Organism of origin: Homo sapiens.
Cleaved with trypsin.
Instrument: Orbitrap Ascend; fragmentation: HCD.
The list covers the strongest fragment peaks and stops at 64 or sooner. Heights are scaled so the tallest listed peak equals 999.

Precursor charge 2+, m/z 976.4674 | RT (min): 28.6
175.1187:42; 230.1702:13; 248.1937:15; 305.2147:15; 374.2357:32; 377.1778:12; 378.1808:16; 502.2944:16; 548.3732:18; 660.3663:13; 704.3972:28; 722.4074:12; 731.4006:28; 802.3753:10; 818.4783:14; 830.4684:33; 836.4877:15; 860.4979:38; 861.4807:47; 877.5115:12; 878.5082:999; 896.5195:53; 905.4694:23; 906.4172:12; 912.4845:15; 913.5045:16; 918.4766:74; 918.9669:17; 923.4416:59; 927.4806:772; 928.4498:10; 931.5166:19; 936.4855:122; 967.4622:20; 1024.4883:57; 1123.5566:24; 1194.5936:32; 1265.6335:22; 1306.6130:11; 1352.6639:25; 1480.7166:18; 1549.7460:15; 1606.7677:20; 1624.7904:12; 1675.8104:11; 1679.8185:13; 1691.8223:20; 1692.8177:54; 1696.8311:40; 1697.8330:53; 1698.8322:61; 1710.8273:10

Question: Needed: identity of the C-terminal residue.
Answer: R (arginine).

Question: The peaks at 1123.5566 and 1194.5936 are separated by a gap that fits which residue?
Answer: The spacing of 71.0370 matches alanine (A), whose residue mass is 71.0371.

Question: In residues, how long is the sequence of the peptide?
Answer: It has 16 residues.

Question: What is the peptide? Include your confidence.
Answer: (tmtpro)-S(ph)QSAAVTPSSTTSSTR [very high]

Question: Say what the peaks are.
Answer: y1 = 175.1187; y9 = 923.4416; y10 = 1024.4883; y11 = 1123.5566; y12 = 1194.5936; y13 = 1265.6335; y14 = 1352.6639; y15 = 1480.7166; b6 = 928.4498; y9-NH3 = 906.4172; b2-H3PO4 = 502.2944; b4-H3PO4 = 660.3663; b5-H3PO4 = 731.4006; b6-H3PO4 = 830.4684; b7-H3PO4 = 931.5166; prec-H3PO4^2 = 927.4806; prec-H2O^2 = 967.4622; cleaved tag = 305.2147

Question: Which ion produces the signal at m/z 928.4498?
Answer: The ion observed at m/z 928.4498 is b6. It represents the first 6 residues (SQSAAV), charge 1+.